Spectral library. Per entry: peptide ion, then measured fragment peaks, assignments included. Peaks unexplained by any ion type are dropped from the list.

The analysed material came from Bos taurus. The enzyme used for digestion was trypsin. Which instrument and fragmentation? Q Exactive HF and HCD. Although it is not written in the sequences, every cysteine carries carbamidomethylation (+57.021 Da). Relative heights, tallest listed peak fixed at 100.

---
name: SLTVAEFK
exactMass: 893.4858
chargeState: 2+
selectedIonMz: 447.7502
peakList:
  - [120.081, 10, "imm F"]
  - [129.102, 10, "y1-H2O"]
  - [130.085, 5, "y1-NH3"]
  - [147.113, 12, "y1"]
  - [173.128, 100, "a2"]
  - [183.112, 4, "b2-H2O"]
  - [201.123, 29, "b2"]
  - [276.171, 2, "y2-H2O"]
  - [284.159, 3, "b3-H2O"]
  - [294.181, 23, "y2"]
  - [300.153, 4, "int(VAE)"]
  - [302.171, 3, "b3"]
  - [401.201, 6, "int(TVAE)"]
  - [405.212, 7, "y3-H2O"]
  - [423.222, 4, "y3"]
  - [439.231, 2, "prec-NH3^2"]
  - [494.259, 20, "y4"]
  - [593.332, 11, "y5"]
  - [694.374, 27, "y6"]
ID confidence: 0.99